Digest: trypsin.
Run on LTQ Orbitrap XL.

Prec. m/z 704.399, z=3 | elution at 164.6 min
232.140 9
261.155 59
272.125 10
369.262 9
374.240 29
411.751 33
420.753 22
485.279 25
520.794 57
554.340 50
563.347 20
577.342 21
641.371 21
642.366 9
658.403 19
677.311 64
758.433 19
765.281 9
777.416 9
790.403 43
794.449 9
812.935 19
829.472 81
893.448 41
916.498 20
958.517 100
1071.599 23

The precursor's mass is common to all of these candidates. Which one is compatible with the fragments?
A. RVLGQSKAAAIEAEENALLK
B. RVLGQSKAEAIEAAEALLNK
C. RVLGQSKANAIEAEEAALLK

Answer: B, RVLGQSKAEAIEAAEALLNK.

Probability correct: 99%
Ion assignments: 261.155: y(2)+, 374.240: y(3)+, 758.433: y(7)+, 829.472: y(8)+, 958.517: y(9)+, 1071.599: y(10)+, 369.262: b(3)+, 554.340: b(5)+, 641.371: b(6)+, 420.753: b(8)++, 485.279: b(9)++, 520.794: b(10)++, 577.342: b(11)++, 777.416: b(15)++, 812.935: b(16)++, 411.751: b(8)-H2O++, 272.125: int(AEA)